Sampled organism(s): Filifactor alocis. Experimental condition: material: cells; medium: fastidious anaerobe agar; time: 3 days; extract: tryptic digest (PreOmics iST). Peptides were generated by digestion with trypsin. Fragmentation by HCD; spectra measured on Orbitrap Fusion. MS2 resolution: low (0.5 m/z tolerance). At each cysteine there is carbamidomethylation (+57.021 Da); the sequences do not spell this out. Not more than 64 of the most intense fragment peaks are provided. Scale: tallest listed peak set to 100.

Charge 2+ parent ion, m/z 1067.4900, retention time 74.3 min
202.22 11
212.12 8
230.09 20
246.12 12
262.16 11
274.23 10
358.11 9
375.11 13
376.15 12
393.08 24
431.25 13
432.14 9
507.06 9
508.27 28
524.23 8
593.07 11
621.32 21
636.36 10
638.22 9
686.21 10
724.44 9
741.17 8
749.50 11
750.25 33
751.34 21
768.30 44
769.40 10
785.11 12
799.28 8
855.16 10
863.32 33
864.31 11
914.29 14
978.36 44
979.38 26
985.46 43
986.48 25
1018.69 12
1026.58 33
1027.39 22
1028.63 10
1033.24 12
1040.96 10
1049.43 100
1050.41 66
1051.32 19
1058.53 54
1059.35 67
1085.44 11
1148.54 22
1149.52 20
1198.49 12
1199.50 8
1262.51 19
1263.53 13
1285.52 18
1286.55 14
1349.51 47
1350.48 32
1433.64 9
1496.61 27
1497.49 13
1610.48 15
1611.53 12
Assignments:
274.23 y2
508.27 y4
636.36 y5
750.25 y6
863.32 y7
978.36 y8
1049.43 y9
1148.54 y10
1262.51 y11
1349.51 y12
1496.61 y13
230.09 b2
393.08 b3
524.23 b4
638.22 b5
785.11 b6
1085.44 b9
212.12 b2-18
375.11 b3-18
507.06 b4-17
768.30 b6-17
855.16 b7-17
1058.53 parent-18^2
1059.35 parent-17^2
769.40 b6-17 iso1
864.31 y7 iso1
979.38 y8 iso1
1050.41 y9 iso1
1263.53 y11 iso1
1350.48 y12 iso1
1497.49 y13 iso1
Peptide: QTYMNFSNVADLNQSM(ox)VR (confidence 99%)
Elemental formula: C89H140N26O31S2 | Share of listed intensity explained: 63% | Cleavages seen: 14 of 17 | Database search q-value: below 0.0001 | Protein match: Type IV pilus assembly protein PilM (HMPREF0389_00416, D6GS60) | Position in protein: 365-382 | Order not fixed by the main ion series: Q1-T2, S15-M16, V17-R18